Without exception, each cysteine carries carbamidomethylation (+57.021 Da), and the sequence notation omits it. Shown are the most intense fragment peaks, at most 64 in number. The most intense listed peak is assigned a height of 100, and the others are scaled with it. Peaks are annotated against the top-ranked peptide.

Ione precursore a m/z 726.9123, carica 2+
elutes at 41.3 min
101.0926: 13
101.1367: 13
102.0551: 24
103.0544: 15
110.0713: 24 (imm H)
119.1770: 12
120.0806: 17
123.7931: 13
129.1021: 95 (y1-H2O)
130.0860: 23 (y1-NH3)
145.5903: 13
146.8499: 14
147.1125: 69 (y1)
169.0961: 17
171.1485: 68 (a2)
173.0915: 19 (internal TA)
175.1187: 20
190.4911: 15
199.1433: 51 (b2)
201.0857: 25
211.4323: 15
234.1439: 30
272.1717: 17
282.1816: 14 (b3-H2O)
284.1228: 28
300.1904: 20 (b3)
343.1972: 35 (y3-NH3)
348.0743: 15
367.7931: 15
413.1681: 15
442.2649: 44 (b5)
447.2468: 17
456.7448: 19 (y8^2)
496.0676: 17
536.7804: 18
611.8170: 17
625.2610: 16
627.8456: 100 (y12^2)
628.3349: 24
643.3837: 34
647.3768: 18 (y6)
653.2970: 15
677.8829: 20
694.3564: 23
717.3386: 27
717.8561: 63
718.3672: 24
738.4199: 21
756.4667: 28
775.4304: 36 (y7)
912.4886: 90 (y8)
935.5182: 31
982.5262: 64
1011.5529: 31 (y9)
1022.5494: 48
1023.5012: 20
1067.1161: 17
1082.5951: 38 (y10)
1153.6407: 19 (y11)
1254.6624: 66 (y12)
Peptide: VVTAAVHQVTSNVK, probability 0.99
Chemical formula: C63H109N19O20 | Theoretical neutral mass: 1451.8096 Da | Share of listed intensity explained: 50% | Cleavages seen: 8 of 13 | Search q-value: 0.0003 | From protein: THUMP domain-containing protein (AXG93_2338s1190, A0A176VHI3) | Residues: 305-318 | Species: Marchantia polymorpha | Measured neutral mass: 1451.810 Da

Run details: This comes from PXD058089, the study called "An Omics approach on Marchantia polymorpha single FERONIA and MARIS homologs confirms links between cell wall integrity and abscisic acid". Origin (species): Marchantia polymorpha. Protease for the digest: trypsin. Precursors were fragmented using HCD; instrument: Q Exactive Plus.